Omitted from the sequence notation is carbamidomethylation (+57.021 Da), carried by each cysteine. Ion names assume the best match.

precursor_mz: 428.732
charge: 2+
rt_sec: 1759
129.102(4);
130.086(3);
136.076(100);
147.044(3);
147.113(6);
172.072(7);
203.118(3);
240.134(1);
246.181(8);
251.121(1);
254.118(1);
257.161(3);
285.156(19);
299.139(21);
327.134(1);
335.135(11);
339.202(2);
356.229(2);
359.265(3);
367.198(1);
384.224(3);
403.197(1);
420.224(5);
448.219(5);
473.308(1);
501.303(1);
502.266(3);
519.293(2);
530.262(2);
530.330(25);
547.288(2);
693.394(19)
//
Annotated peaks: 147.11 (y1 +K); 246.18 (y2 +V); 359.27 (y3 +L); 473.31 (y4 +N); 530.33 (y5 +G); 693.39 (y6 +Y); 327.13 (b2 +YY); 129.10 (y1-H2O); 130.09 (y1-NH3); 299.14 (a2); 172.07 (int(GN)); 285.16 (int(GNL)); 335.14 (int(YGN)); 384.22 (int(GNLV)); 448.22 (int(YGNL)); 136.08 (Y immonium)
Top hit: YYGNLVK
Confidence: high
Could also be: none
Mods: none
Formula: C41H61N9O11
Calculated mass: 855.4491 Da
Backbone bonds with an ion: 6 of 6
Neutral mass: 855.449 Da

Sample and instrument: Species listed for the study: Sulfurospirillum multivorans and Sulfurospirillum cavolei NBRC 109482. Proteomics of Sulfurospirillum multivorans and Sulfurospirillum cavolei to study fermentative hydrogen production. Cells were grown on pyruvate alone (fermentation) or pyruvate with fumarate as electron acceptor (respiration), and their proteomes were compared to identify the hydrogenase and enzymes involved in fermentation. Sample conditions: material: cells; extract: crude extract, short SDS gel cleanup. Protease for the digest: trypsin. Note that the data were acquired on Orbitrap Fusion with HCD fragmentation.